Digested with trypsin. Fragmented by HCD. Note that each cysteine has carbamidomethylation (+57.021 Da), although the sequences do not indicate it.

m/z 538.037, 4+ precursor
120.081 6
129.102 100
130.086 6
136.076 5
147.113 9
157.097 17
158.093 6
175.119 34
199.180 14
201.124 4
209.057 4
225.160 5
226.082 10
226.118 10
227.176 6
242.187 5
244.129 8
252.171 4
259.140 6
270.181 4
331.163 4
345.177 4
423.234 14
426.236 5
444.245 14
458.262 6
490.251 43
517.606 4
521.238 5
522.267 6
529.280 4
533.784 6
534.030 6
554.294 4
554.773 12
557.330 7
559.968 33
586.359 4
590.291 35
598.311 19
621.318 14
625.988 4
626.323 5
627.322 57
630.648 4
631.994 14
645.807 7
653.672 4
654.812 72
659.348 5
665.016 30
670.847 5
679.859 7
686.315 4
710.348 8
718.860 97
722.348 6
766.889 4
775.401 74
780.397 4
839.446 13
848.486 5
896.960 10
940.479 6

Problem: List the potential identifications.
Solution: (carb)-LLSDKLKEAETRAEFAER, firm

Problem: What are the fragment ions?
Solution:
120.081	imm F
129.102	a1
157.097	b1
158.093	y1-NH3
175.119	y1
201.124	int LS
242.187	a2
244.129	int DK
252.171	b2-H2O
270.181	b2
331.163	int SDK
444.245	int LSDK
490.251	y8^2
522.267	y4
533.784	parent-NH3^4
534.030	parent-NH3^4 iso1
554.773	y9^2
559.968	y14^3
590.291	y10^2
598.311	y15^3
627.322	y16^3
645.807	y11-H2O^2
654.812	y11^2
665.016	y17^3
710.348	y12-NH3^2
718.860	y12^2
722.348	y6
766.889	y13-NH3^2
775.401	y13^2
839.446	y14^2
896.960	y15^2
940.479	y16^2

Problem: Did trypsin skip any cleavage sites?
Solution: Missed after K5, K7 and R12; count 3.

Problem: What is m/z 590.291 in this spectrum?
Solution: Ion y10^2 is the peak at m/z 590.291: the last 10 residues (AETRAEFAER), charge 2+.